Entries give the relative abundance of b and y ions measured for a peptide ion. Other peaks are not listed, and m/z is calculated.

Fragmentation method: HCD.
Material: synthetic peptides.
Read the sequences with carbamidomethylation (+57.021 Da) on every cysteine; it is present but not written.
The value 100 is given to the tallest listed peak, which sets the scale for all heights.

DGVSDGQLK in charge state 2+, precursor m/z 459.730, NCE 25
147.113 <3.0> "y1+"
173.056 <8.0> "b2+"
260.197 <3.0> "y2+"
272.124 <12.0> "b3+"
324.172 <1.0> "y6++"
359.156 <2.0> "b4+"
373.706 <4.0> "y7++"
445.277 <9.0> "y4+"
560.304 <12.0> "y5+"
647.336 <100.0> "y6+"
746.404 <5.0> "y7+"

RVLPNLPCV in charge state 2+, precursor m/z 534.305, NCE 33
118.086 <5.0> "y1+"
233.660 <1.0> "b4++"
256.177 <3.0> "b2+"
278.117 <33.0> "y2+"
290.682 <3.0> "b5++"
347.224 <3.0> "b6++"
369.261 <30.0> "b3+"
375.170 <90.0> "y3+"
488.254 <4.0> "y4+"
580.357 <68.0> "b5+"
693.441 <100.0> "b6+"
699.349 <3.0> "y6+"
950.524 <7.0> "b8+"

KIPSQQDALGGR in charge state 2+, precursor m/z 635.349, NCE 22
242.186 <16.0> "b2+"
289.162 <1.0> "y3+"
473.283 <5.0> "y5+"
514.760 <100.0> "y10++"
571.302 <20.0> "y11++"
716.369 <2.0> "y7+"
797.415 <4.0> "b7+"
1028.512 <38.0> "y10+"
1141.596 <2.0> "y11+"

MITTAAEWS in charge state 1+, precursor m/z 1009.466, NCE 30
245.132 <100.0> "b2+"
292.129 <57.8> "y2+"
346.180 <78.9> "b3+"
447.227 <26.8> "b4+"
518.264 <59.1> "b5+"
589.301 <74.7> "b6+"
718.344 <64.8> "b7+"
904.423 <23.9> "b8+"

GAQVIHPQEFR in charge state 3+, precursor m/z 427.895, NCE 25
129.066 <37.5> "b2+"
175.119 <3.8> "y1+"
257.124 <17.5> "b3+"
322.187 <17.5> "y2+"
338.674 <31.2> "y5++"
356.193 <3.8> "b4+"
407.204 <57.5> "y6++"
451.230 <3.8> "y3+"
463.746 <33.7> "y7++"
513.280 <66.3> "y8++"
577.309 <56.2> "y9++"
579.289 <5.0> "y4+"
676.341 <100.0> "y5+"
813.400 <16.2> "y6+"
926.484 <7.5> "y7+"

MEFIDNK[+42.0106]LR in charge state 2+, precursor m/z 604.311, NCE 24
175.119 <9.0> "y1+"
261.090 <85.0> "b2+"
288.203 <8.0> "y2+"
344.193 <1.0> "y5++"
400.735 <3.0> "y6++"
408.159 <51.0> "b3+"
458.309 <6.0> "y3+"
474.269 <46.0> "y7++"
521.243 <7.0> "b4+"
538.790 <6.0> "y8++"
572.352 <18.0> "y4+"
636.270 <4.0> "b5+"
687.378 <91.0> "y5+"
800.462 <54.0> "y6+"
920.418 <2.0> "b7+"
947.531 <100.0> "y7+"
1033.502 <2.0> "b8+"
1076.573 <15.0> "y8+"

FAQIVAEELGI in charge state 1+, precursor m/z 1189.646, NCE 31
219.113 <13.0> "b2+"
347.171 <100.0> "b3+"
460.255 <53.0> "b4+"
559.324 <37.0> "b5+"
630.361 <22.0> "b6+"
759.404 <23.0> "b7+"
888.446 <23.0> "b8+"

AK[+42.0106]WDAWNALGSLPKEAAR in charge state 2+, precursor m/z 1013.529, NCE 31
175.119 <15.0> "y1+"
242.150 <95.0> "b2+"
317.193 <12.0> "y3+"
428.229 <26.0> "b3+"
543.256 <12.0> "b4+"
574.331 <13.0> "y5+"
614.293 <29.0> "b5+"
671.383 <81.0> "y6+"
742.404 <9.0> "y14++"
784.468 <24.0> "y7+"
800.373 <11.0> "b6+"
871.500 <13.0> "y8+"
892.958 <21.0> "y16++"
928.521 <100.0> "y9+"
1041.605 <68.0> "y10+"
1112.642 <57.0> "y11+"
1226.685 <79.0> "y12+"
1412.765 <49.0> "y13+"
1483.802 <13.0> "y14+"
1598.828 <12.0> "y15+"

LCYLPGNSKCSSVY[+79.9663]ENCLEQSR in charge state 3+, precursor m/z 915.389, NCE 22
175.119 <1.0> "y1+"
274.122 <15.0> "b2+"
390.210 <2.0> "y3+"
437.185 <25.0> "b3+"
519.252 <2.0> "y4+"
550.269 <17.0> "b4+"
632.336 <2.0> "y5+"
689.279 <2.0> "y10++"
732.795 <2.0> "y11++"
733.842 <1.0> "b13++"
776.311 <1.0> "y12++"
792.367 <1.0> "y6+"
855.357 <1.0> "b14++"
906.410 <7.0> "y7+"
919.878 <2.0> "b15++"
920.374 <3.0> "y14++"
963.890 <2.0> "y15++"
1020.911 <1.0> "y16++"
1035.452 <2.0> "y8+"
1049.422 <5.0> "y17++"
1097.948 <100.0> "y18++"
1154.490 <12.0> "y19++"
1236.022 <23.0> "y20++"
1278.482 <4.0> "y9+"
1285.524 <1.0> "b21++"

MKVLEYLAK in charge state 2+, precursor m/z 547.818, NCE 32
147.113 <10.0> "y1+"
218.150 <14.0> "y2+"
260.143 <31.0> "b2+"
331.234 <10.0> "y3+"
359.211 <24.0> "b3+"
472.295 <3.0> "b4+"
482.297 <27.0> "y8++"
494.297 <17.0> "y4+"
601.338 <2.0> "b5+"
623.340 <16.0> "y5+"
736.424 <54.0> "y6+"
764.401 <3.0> "b6+"
835.492 <100.0> "y7+"
877.485 <2.0> "b7+"
948.522 <2.0> "b8+"
963.587 <14.0> "y8+"

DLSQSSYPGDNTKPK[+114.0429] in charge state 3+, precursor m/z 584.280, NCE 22
229.118 <29.0> "b2+"
316.150 <8.0> "b3+"
351.201 <3.0> "y5++"
358.208 <15.0> "y2+"
408.714 <2.0> "y6++"
444.209 <4.0> "b4+"
485.751 <100.0> "y8++"
531.241 <6.0> "b5+"
567.283 <18.0> "y9++"
587.351 <7.0> "y4+"
610.799 <5.0> "y10++"
618.273 <3.0> "b6+"
654.315 <21.0> "y11++"
701.394 <9.0> "y5+"
718.344 <11.0> "y12++"
761.860 <44.0> "y13++"
781.336 <6.0> "b7+"
816.421 <4.0> "y6+"
873.442 <7.0> "y7+"
970.495 <20.0> "y8+"
1133.559 <1.0> "y9+"

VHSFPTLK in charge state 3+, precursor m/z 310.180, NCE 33
147.113 <100.0> "y1+"
229.652 <6.0> "y4++"
237.135 <76.0> "b2+"
260.197 <30.0> "y2+"
324.167 <42.0> "b3+"
361.245 <18.0> "y3+"
458.297 <7.0> "y4+"
471.235 <5.0> "b4+"

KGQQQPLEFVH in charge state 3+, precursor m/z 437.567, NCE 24
156.077 <57.0> "y1+"
186.124 <5.0> "b2+"
221.624 <16.0> "b4++"
255.145 <15.0> "y2+"
285.653 <35.0> "b5++"
314.182 <13.0> "b3+"
334.180 <23.0> "b6++"
371.200 <85.0> "y6++"
390.722 <2.0> "b7++"
402.214 <32.0> "y3+"
442.241 <31.0> "b4+"
455.243 <1.0> "b8++"
531.256 <100.0> "y4+"
570.299 <84.0> "b5+"
644.340 <27.0> "y5+"
741.393 <96.0> "y6+"
780.436 <4.0> "b7+"

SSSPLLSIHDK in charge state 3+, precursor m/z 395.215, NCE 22
147.113 <4.0> "y1+"
175.071 <25.0> "b2+"
262.103 <1.0> "b3+"
262.140 <5.0> "y2+"
300.161 <5.0> "y5++"
356.703 <5.0> "y6++"
359.156 <2.0> "b4+"
399.199 <10.0> "y3+"
413.245 <10.0> "y7++"
461.771 <100.0> "y8++"
472.240 <5.0> "b5+"
505.287 <81.0> "y9++"
512.283 <7.0> "y4+"
548.803 <13.0> "y10++"
599.315 <38.0> "y5+"
712.399 <30.0> "y6+"
825.483 <13.0> "y7+"
922.536 <3.0> "y8+"